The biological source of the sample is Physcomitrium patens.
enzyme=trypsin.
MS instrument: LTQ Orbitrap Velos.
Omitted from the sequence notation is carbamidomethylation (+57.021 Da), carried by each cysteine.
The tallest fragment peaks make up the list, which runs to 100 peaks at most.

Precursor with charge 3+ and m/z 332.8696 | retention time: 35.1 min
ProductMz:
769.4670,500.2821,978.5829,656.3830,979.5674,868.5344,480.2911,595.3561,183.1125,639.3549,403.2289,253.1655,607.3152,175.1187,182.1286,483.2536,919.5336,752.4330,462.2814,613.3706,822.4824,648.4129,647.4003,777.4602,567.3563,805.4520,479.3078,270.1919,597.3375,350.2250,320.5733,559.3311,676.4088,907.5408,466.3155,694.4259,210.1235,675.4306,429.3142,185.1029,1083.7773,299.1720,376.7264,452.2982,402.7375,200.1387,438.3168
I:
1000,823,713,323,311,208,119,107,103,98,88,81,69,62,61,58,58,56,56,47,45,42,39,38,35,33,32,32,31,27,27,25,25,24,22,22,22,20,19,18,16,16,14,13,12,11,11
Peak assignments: 175.12 [y1], 403.23 [y3], 500.28 [y4], 656.38 [y5], 769.47 [y6], 868.53 [y7], 822.48 [b7], 483.25 [y4-NH3], 639.35 [y5-NH3], 752.43 [y6-NH3], 376.73 [y6-NH3++], 210.12 [b2-H2O], 479.31 [b4-H2O], 480.29 [b4-NH3], 675.43 [b6-H2O], 676.41 [b6-NH3], 805.45 [b7-NH3], 402.74 [b7-H2O++], 200.14 [a2], 270.19 [int LR], 466.32 [int VLRP]
Proposed sequence: QVLRPVER
Reliability: very high, 99%
PTMs: none | Chemical formula: C43H77N15O12 | Precursor error: -0.6 ppm | Bonds covered: 6 of 7 | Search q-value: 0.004 | From protein: Peptidase M6-like domain-containing protein (LOC112292752, A9TDY7) | Organism: Physcomitrium patens | Precursor neutral mass: 995.587 Da | Stretches of unproven order: V6-E7